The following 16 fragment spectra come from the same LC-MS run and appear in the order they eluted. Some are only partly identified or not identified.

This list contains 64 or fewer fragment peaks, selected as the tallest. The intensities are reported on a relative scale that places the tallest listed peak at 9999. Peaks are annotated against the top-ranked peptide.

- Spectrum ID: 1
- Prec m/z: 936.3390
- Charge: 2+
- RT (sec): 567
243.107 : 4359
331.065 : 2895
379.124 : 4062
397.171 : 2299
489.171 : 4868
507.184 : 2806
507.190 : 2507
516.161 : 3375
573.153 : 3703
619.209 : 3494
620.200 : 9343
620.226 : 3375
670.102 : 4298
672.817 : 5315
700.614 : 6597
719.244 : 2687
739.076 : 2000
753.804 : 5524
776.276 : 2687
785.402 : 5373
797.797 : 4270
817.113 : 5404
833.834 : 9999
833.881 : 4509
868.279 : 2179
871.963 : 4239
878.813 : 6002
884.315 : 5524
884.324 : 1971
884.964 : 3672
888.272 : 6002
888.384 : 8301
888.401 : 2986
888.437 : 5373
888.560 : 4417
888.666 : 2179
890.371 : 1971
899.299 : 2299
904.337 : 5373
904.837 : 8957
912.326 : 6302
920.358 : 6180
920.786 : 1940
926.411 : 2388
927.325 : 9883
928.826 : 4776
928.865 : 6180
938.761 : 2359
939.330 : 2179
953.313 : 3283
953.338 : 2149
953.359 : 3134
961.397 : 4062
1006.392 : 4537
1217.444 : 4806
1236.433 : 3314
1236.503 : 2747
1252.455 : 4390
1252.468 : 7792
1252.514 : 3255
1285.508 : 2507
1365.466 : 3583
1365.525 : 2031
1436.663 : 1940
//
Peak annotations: y_2-18 331.065 | b_4 379.124 | b_5-18 489.171 | b_5 507.184 | b_6-17 619.209 | y_5 620.200 | y_16-17^2+ 884.315 | prec-64^2+ 904.337 | prec-64^2+ iso1 904.837 | prec-18^2+ 927.325 | b_9 953.313 | y_9 1006.392 | y_11 1236.433 | b_12 1252.468 | y_12 1365.466
Ranked matches:
1. SM[Oxidation]GSQEDDSGNKPSSY[Phospho]S	90%
Matched intensity: 29%
Residues whose order the peaks leave open: S1-S4, G10-K12, P13-S17

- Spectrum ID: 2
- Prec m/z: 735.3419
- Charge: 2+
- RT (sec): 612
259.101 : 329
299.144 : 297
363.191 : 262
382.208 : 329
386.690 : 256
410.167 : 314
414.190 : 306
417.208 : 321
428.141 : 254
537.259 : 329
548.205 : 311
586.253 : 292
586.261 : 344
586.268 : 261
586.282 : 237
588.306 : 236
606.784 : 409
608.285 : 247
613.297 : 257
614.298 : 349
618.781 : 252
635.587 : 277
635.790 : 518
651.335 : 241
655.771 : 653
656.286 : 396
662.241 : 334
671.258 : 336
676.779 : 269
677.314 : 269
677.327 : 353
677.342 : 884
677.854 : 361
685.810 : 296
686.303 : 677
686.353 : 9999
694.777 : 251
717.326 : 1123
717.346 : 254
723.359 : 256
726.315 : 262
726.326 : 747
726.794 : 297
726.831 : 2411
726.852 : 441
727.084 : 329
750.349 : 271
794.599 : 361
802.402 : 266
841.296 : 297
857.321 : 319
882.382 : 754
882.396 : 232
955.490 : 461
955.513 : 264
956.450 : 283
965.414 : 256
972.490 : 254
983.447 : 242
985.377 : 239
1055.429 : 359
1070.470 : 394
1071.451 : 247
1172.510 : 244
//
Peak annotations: b_5-18 382.208 | y_4-98 417.208 | y_10^2+ 586.261 | b_7 588.306 | b_13-98^2+ 613.297 | b_12^2+ 618.781 | y_11^2+ 635.790 | prec-98^2+ 686.353 | prec-18^2+ 726.326 | prec-17^2+ 726.831 | y_7 882.382 | b_10 955.490 | y_8-18 965.414 | y_9-98 972.490 | y_8 983.447 | y_9 1070.470
Ranked matches:
1. AGAVTSTPNRNS[Phospho]SK	70%
2. AGAVTSTPNRNSS[Phospho]K	25%

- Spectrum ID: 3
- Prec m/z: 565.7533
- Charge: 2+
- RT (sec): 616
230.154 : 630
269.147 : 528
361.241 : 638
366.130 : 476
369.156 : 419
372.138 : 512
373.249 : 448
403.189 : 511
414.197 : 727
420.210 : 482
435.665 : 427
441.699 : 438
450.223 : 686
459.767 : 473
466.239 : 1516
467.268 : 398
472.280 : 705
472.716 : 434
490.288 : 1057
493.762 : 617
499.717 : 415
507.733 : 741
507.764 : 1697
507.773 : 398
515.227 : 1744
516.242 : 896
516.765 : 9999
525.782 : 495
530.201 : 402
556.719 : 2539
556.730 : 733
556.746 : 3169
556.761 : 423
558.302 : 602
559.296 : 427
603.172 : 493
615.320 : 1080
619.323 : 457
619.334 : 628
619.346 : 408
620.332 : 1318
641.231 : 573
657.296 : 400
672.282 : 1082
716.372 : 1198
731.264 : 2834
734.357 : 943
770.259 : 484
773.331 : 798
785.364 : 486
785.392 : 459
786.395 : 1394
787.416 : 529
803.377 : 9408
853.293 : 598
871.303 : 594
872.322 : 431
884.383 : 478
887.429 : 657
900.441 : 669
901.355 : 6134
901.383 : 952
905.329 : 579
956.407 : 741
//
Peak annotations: b_2 230.154 | y_3 361.241 | a_3 369.156 | b_4-98 414.197 | y_8-98^2+ 466.239 | y_4-18 472.280 | y_4 490.288 | y_8^2+ 515.227 | prec-98^2+ 516.765 | prec-18^2+ 556.746 | y_5 619.334 | b_6-98 672.282 | y_6 734.357 | b_6 770.259 | b_7-98 773.331 | y_7-98 803.377 | b_7-18 853.293 | b_7 871.303 | y_7 901.355
Ranked matches:
1. TKS[Phospho]DEETLK	99%
Matched intensity: 56%
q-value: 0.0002
Residues whose order the peaks leave open: L8-K9

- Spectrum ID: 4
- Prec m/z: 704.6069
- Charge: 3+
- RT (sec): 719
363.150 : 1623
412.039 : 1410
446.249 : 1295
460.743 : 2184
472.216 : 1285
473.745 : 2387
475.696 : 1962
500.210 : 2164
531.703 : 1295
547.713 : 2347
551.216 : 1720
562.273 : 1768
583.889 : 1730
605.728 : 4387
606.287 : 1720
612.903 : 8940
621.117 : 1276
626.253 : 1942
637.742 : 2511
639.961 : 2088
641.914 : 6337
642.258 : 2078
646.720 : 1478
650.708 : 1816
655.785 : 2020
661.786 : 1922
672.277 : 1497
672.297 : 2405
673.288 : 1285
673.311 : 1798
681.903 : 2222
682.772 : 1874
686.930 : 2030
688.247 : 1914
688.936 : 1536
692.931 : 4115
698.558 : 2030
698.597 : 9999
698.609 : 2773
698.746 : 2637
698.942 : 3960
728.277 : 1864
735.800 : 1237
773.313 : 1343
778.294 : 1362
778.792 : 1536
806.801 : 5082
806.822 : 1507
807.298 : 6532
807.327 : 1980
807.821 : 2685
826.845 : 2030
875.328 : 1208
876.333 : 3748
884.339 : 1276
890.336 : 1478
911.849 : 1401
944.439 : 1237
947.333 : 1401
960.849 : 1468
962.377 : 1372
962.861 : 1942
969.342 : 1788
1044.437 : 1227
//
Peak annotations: b_4 363.150 | y_3 446.249 | a_5 472.216 | y_7^2+ 475.696 | b_5 500.210 | y_8-17^2+ 531.703 | y_9^2+ 605.728 | y_15^3+ 612.903 | y_16^3+ 641.914 | prec-18^3+ 698.597 | prec-17^3+ 698.942 | b_8 773.313 | y_12^2+ 778.294 | y_12^2+ iso1 778.792 | y_13^2+ 806.801 | y_13^2+ iso1 807.298 | y_14^2+ 875.328 | b_9-18 884.339 | b_16^2+ 911.849 | b_17-17^2+ 960.849 | y_16^2+ 962.377 | b_17^2+ 969.342
Ranked matches:
1. STSSHGTDEMESSSY[Phospho]RDR	95%
Matched intensity: 45%
Residues whose order the peaks leave open: S1-T2, T7-D8, M10-E11, S12-Y15

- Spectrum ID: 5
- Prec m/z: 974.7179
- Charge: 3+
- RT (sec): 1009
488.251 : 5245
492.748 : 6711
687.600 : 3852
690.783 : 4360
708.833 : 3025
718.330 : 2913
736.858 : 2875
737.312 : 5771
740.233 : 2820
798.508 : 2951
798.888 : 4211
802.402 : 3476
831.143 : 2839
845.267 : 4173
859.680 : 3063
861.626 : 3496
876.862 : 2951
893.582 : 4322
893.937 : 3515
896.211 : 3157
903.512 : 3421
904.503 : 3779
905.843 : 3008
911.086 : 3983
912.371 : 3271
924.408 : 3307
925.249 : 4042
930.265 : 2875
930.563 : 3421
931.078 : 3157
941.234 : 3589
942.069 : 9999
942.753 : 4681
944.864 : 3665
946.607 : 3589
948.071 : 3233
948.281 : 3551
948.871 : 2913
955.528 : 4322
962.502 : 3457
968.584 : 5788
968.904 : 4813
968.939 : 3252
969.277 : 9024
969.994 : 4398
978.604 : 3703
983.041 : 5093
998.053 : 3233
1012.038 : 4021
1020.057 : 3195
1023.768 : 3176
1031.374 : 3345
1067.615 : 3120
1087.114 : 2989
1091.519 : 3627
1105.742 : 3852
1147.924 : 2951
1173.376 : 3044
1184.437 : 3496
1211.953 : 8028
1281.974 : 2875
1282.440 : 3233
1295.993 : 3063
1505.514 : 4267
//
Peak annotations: y_5 488.251 | y_10^2+ 492.748 | b_8 845.267 | prec-98^3+ 942.069 | b_24^2+ 1281.974 | y_24^2+ 1295.993
Ranked matches:
1. TTESGS[Phospho]DSES[Phospho]KPDQEAEPQEAAGAQGR	10%
2. TTESGS[Phospho]DS[Phospho]ESKPDQEAEPQEAAGAQGR	10%
3. TTESGSDS[Phospho]ES[Phospho]KPDQEAEPQEAAGAQGR	10%
4. TTES[Phospho]GSDS[Phospho]ESKPDQEAEPQEAAGAQGR	5%
5. other	65%

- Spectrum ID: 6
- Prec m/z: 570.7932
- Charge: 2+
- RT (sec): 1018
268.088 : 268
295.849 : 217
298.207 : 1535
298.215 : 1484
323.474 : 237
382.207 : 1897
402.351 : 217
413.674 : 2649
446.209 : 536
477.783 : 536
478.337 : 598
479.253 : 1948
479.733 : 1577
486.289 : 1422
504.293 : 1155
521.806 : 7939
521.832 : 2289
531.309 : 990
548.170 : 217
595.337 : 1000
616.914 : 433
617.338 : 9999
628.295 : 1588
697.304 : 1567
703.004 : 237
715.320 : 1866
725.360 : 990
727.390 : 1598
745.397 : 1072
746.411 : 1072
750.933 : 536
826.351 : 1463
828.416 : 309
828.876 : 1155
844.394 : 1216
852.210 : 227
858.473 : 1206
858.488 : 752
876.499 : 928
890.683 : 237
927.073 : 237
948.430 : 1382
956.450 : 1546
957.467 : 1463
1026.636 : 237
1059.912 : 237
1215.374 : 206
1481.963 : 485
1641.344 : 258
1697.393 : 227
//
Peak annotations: b_3 298.215 | y_7-17^2+ 413.674 | y_9-98^2+ 486.289 | prec-98^2+ 521.806 | y_6-98 617.338 | y_6-18 697.304 | y_6 715.320 | y_7-98 745.397 | y_7-17 826.351 | y_8-98 858.473 | y_8 956.450
Ranked matches:
1. ALLQSSAS[Phospho]RK	55%
2. ALLQSS[Phospho]ASRK	25%
3. other	20%

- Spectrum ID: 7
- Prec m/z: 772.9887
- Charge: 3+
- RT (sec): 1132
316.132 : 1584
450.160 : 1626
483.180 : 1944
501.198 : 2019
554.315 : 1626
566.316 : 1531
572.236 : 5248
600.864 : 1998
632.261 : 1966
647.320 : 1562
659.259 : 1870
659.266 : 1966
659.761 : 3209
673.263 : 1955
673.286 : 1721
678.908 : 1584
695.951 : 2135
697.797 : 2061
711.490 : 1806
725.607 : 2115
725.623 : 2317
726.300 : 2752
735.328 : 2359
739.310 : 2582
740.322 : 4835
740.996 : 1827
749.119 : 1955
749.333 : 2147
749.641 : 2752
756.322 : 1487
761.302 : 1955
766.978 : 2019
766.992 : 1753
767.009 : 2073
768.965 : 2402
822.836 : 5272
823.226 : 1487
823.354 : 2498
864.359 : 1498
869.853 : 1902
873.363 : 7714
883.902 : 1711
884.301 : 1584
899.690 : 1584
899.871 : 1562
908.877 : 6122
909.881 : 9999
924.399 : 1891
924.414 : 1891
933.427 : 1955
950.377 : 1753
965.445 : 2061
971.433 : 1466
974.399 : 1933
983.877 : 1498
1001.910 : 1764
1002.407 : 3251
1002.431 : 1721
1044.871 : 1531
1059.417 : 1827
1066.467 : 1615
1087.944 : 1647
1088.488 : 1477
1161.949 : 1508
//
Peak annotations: b_6-18 483.180 | b_6 501.198 | b_7 572.236 | y_10^2+ 659.266 | b_8 673.286 | y_19^3+ 725.623 | prec-98^3+ 740.322 | b_9-18 756.322 | prec-18^3+ 766.978 | y_13^2+ 822.836 | y_14-18^2+ 864.359 | y_14^2+ 873.363 | y_15-18^2+ 899.871 | y_15^2+ 908.877 | y_16-98^2+ 924.414 | b_19-98^2+ 974.399 | y_17^2+ 1001.910 | y_17^2+ iso1 1002.407 | y_18^2+ 1059.417 | y_19^2+ 1087.944
Ranked matches:
1. AAGDGEATTPEERES[Phospho]PTVS[Phospho]PR	60%
2. AAGDGEATTPEERES[Phospho]PT[Phospho]VSPR	15%
3. AAGDGEATTPEERESPT[Phospho]VS[Phospho]PR	10%
4. other	15%

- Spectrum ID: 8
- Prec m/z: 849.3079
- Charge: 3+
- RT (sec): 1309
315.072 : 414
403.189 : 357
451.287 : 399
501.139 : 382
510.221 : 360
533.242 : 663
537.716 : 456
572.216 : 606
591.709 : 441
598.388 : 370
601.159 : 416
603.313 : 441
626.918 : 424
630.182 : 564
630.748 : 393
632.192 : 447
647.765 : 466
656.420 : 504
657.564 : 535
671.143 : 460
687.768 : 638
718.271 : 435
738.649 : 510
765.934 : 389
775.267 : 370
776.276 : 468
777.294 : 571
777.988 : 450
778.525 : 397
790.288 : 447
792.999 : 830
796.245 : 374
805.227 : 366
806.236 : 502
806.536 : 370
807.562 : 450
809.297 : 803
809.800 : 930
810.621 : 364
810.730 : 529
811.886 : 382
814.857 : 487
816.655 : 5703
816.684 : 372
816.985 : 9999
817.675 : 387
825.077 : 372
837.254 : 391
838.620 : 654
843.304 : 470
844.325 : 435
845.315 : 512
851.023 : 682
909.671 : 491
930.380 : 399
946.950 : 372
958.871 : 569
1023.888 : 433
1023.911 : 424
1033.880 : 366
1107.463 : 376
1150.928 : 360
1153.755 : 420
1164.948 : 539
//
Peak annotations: b_2 315.072 | b_4 501.139 | b_5 630.182 | b_7-98 718.271 | y_13^2+ 809.297 | y_13^2+ iso1 809.800 | prec-98^3+ 816.655 | prec-98^3+ iso1 816.985 | prec-18^3+ 843.304 | y_16^2+ 958.871 | y_20-98^2+ 1150.928
Ranked matches:
1. FS[Phospho]GEEGEIEDDES[Phospho]GTENREEK	60%
2. FS[Phospho]GEEGEIEDDESGT[Phospho]ENREEK	25%

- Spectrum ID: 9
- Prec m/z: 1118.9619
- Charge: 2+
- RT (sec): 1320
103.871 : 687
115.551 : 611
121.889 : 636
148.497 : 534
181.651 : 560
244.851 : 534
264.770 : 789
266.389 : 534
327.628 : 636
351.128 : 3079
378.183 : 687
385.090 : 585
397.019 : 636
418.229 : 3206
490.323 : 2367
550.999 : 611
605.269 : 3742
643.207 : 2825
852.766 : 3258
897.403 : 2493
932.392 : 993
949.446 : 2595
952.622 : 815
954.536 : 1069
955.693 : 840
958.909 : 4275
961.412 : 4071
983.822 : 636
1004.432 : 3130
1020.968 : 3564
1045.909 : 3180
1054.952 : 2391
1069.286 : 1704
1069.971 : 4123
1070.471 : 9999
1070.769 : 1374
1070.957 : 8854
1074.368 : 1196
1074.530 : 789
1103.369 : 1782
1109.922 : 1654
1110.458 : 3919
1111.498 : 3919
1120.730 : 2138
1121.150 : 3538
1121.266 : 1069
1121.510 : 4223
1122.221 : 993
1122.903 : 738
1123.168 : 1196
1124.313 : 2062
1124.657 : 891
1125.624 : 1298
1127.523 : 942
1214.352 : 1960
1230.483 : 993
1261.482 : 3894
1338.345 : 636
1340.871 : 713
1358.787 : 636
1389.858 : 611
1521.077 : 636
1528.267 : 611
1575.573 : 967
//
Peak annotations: y_4 418.229 | y_8 897.403 | b_20^2+ 1045.909 | prec-98^2+ 1069.971 | prec-98^2+ iso1 1070.471 | prec-17^2+ 1110.458
Ranked matches:
1. T[Phospho]ESVTSGPMSPEGSPS[Phospho]KSPSK	30%
2. T[Phospho]ESVTSGPMSPEGS[Phospho]PSKSPSK	20%
3. other	50%

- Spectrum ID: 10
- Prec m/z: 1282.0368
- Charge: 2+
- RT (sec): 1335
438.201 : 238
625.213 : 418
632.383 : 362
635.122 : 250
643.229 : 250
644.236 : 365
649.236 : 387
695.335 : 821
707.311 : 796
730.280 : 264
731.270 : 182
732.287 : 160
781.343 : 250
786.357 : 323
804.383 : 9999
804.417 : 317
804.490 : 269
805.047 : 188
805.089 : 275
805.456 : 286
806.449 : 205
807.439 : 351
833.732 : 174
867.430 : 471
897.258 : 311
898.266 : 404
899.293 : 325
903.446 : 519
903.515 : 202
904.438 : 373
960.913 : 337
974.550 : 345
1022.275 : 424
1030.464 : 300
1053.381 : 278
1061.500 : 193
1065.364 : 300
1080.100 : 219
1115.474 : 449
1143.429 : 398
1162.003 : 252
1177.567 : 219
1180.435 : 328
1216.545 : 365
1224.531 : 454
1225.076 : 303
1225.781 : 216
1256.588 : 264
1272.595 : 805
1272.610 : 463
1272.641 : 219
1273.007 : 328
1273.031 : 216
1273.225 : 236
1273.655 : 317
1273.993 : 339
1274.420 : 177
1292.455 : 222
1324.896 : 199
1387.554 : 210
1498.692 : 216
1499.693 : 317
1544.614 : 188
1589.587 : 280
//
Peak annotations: int(PEPN) 438.201 | b_6-18 625.213 | b_6 643.229 | y_7 707.311 | y_8-18 786.357 | y_8 804.383 | b_8 897.258 | y_9 903.446 | y_19^2+ 960.913 | y_11 1061.500 | b_10 1065.364 | y_23^2+ 1162.003 | y_13 1272.610 | prec-18^2+ 1273.031 | b_12-17 1274.420 | y_15 1498.692 | y_15 iso1 1499.693 | b_15 1589.587
Ranked matches:
1. [Gln->pyro-Glu]-QENSSNSS[Phospho]PAPEPNSAVPSDGTEAK	75%
2. [Gln->pyro-Glu]-QENSSNS[Phospho]SPAPEPNSAVPSDGTEAK	15%
3. other	10%

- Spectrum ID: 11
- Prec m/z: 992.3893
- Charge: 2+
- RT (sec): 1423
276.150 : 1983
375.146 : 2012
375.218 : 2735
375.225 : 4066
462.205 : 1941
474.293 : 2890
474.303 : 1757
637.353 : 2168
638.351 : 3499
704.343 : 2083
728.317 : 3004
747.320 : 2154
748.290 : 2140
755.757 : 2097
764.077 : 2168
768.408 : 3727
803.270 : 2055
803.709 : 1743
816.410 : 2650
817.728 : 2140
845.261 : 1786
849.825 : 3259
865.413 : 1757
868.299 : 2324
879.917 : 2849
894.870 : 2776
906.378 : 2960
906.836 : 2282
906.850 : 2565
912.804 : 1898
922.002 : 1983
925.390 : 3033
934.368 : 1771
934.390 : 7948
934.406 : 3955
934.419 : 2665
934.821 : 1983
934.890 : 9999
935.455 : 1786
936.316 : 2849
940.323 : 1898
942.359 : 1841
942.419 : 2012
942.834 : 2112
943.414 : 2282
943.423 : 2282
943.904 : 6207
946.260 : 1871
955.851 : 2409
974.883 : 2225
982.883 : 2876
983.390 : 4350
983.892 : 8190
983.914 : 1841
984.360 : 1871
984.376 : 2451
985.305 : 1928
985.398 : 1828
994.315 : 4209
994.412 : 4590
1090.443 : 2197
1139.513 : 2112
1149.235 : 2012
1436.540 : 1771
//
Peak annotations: y_2 276.150 | b_4 375.146 | y_3 375.225 | y_4 474.293 | y_5 637.353 | b_8 845.261 | prec-98^2+ 943.414 | prec-18^2+ 983.390 | prec-18^2+ iso1 983.892 | y_9 1139.513
Ranked matches:
1. TADSSS[Phospho]SEDEEEYVVEK	35%
2. TADSSSS[Phospho]EDEEEYVVEK	25%
3. TADSS[Phospho]SSEDEEEYVVEK	20%
4. TADS[Phospho]SSSEDEEEYVVEK	5%
5. other	15%

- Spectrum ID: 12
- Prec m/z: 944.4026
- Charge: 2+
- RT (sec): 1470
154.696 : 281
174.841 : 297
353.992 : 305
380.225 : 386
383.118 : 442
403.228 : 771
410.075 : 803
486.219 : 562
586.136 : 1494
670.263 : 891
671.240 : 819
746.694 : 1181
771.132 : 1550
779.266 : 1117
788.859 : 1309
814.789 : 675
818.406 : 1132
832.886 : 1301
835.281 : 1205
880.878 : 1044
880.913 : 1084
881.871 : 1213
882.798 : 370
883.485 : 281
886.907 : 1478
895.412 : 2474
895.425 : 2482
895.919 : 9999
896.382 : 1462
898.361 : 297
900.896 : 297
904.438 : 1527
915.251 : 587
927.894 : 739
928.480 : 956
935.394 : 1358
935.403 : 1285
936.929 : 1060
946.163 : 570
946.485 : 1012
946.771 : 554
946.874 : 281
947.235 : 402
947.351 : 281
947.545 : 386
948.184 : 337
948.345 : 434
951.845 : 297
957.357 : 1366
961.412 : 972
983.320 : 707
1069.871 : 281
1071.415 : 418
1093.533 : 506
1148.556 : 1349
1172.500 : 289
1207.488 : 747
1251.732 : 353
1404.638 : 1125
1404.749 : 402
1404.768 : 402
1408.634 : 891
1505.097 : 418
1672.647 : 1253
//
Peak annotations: y_3 403.228 | prec-98^2+ 895.412 | prec-18^2+ 935.394 | b_9 957.357 | b_10 1071.415 | y_13 1404.638
Ranked matches:
1. KS[Phospho]STGEASENGLEDIDR	35%
2. KSS[Phospho]TGEASENGLEDIDR	20%
3. KSSTGEAS[Phospho]ENGLEDIDR	15%
4. KSST[Phospho]GEASENGLEDIDR	15%

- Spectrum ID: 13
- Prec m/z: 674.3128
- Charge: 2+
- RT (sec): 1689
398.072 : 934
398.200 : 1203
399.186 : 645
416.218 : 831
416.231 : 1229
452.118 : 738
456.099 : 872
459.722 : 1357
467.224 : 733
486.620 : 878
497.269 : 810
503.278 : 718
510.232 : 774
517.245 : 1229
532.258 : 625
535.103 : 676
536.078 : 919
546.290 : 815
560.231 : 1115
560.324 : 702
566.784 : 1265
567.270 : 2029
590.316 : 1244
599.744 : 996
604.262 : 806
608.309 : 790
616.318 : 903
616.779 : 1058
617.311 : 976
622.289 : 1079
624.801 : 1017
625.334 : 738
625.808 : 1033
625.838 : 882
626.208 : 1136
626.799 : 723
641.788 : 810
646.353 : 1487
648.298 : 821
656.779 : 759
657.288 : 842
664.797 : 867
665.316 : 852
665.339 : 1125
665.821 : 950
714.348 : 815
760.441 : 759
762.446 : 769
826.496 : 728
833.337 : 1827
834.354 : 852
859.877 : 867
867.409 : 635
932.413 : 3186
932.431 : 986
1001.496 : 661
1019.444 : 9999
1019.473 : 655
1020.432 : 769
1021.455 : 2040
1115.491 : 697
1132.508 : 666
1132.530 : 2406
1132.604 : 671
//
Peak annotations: b_4-18 398.200 | b_4-17 399.186 | b_4 416.218 | b_5-18 497.269 | y_4 503.278 | y_8^2+ 510.232 | y_5 590.316 | y_10-17^2+ 622.289 | prec-98^2+ 625.334 | prec-98^2+ iso1 625.838 | prec-18^2+ 665.316 | prec-18^2+ iso1 665.821 | y_6 833.337 | y_7 932.413 | y_8 1019.444 | y_9-17 1115.491 | y_9 1132.530
Ranked matches:
1. SQISVY[Phospho]SELNK	99%
Matched intensity: 40%
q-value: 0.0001
Residues whose order the peaks leave open: S1-Q2, E8-K11

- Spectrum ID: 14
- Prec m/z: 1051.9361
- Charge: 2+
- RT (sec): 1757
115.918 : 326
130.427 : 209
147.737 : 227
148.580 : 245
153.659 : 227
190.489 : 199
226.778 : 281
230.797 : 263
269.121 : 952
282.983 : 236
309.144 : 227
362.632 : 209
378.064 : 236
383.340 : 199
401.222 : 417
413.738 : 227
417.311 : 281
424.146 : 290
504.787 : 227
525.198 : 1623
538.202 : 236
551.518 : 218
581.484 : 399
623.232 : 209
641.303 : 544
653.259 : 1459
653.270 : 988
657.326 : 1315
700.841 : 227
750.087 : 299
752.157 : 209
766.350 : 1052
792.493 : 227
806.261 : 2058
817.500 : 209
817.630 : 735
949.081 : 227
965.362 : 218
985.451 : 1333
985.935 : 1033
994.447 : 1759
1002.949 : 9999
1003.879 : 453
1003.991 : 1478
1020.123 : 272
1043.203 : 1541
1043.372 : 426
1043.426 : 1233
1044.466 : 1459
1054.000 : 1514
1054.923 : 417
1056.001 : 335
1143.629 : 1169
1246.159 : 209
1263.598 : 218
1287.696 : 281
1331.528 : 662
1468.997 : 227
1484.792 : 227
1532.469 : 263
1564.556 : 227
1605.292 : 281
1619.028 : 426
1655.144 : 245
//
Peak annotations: b_3-18 269.121 | y_4 525.198 | y_5 653.270 | b_6 657.326 | y_6 766.350 | prec-98^2+ 1002.949 | prec-17^2+ 1043.426 | y_11 1331.528
Ranked matches:
1. NATLAWDS[Phospho]SHSSIQNS[Phospho]PK	20%
2. NAT[Phospho]LAWDSSHSSIQNS[Phospho]PK	20%
3. NATLAWDSSHS[Phospho]SIQNS[Phospho]PK	15%
4. NATLAWDSSHSS[Phospho]IQNS[Phospho]PK	15%
5. other	30%

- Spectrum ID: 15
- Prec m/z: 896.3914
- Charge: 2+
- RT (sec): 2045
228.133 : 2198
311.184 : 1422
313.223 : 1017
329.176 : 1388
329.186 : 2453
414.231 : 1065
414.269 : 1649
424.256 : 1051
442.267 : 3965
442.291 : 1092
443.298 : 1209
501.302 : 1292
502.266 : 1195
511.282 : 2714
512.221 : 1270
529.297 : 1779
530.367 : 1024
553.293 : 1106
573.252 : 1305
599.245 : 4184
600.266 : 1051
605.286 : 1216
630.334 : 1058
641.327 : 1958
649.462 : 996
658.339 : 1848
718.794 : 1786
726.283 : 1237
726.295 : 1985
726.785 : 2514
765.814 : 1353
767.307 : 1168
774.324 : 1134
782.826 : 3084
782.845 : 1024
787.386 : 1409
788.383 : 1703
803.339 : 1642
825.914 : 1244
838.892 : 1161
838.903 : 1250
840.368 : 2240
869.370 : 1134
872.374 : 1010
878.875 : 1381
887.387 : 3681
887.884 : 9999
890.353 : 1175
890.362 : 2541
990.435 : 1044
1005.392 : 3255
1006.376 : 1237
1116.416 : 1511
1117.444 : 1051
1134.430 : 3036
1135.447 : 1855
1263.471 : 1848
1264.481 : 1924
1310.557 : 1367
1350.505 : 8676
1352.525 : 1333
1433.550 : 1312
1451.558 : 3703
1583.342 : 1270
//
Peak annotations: b_3 228.133 | y_4-98 414.231 | a_5 414.269 | b_5-18 424.256 | b_5 442.267 | a_6 501.302 | b_6-18 511.282 | y_4 512.221 | b_6 529.297 | y_5 599.245 | b_7 658.339 | y_13^2+ 726.283 | y_14-17^2+ 774.324 | y_14^2+ 782.826 | b_8 787.386 | y_7 803.339 | prec-18^2+ 887.387 | prec-17^2+ 887.884 | y_8 890.362 | y_9 1005.392 | y_10-18 1116.416 | y_10 1134.430 | y_11 1263.471 | y_11 iso1 1264.481 | y_12 1350.505 | y_13-18 1433.550 | y_13 1451.558
Ranked matches:
1. GGLLTSEEDSGFSTS[Phospho]PK	90%
2. GGLLTSEEDSGFST[Phospho]SPK	5%
Matched intensity: 59%
Residues whose order the peaks leave open: G1-L3, G11-F12, T14-K17

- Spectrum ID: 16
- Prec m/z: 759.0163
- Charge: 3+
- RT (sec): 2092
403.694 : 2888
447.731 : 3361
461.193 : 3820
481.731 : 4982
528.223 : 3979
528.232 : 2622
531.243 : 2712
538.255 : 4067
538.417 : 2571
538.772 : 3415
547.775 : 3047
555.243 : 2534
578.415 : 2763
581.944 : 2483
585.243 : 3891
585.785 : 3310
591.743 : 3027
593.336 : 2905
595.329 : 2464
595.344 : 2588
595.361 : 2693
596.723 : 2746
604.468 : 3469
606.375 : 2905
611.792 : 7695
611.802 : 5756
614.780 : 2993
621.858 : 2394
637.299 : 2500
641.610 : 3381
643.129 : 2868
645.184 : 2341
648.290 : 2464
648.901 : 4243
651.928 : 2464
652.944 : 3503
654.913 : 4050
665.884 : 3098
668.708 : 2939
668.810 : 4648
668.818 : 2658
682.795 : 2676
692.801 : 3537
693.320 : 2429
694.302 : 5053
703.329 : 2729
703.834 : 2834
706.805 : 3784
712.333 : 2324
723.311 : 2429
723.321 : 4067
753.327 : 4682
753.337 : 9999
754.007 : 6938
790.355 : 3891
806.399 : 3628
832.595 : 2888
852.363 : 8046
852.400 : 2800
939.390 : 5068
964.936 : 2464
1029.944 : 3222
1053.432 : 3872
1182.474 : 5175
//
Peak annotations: b_7^2+ 403.694 | y_9-18^2+ 461.193 | b_9-18^2+ 481.731 | y_11^2+ 591.743 | b_6-98 595.329 | b_11^2+ 611.792 | y_12^2+ 648.290 | b_12^2+ 668.818 | y_13-18^2+ 682.795 | b_6 693.320 | b_13-18^2+ 703.329 | b_13-18^2+ iso1 703.834 | b_13^2+ 712.333 | y_7 723.311 | prec-17^3+ 753.337 | b_7 806.399 | y_8 852.363 | y_9 939.390 | y_10 1053.432 | y_11 1182.474
Ranked matches:
1. RAS[Phospho]QGLLSSIENSESDSSEAK	85%
2. other	15%
Matched intensity: 35%
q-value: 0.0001
Residues whose order the peaks leave open: R1-L6, S15-K21

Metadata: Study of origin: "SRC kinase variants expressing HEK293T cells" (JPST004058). Sample source (organism): Homo sapiens. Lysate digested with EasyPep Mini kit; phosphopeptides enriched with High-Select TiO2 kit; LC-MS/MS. Recorded for this sample: strain: HEK293T; material: cell lysate; extract: TiO2 phosphopeptide enrichment. The digestion used trypsin.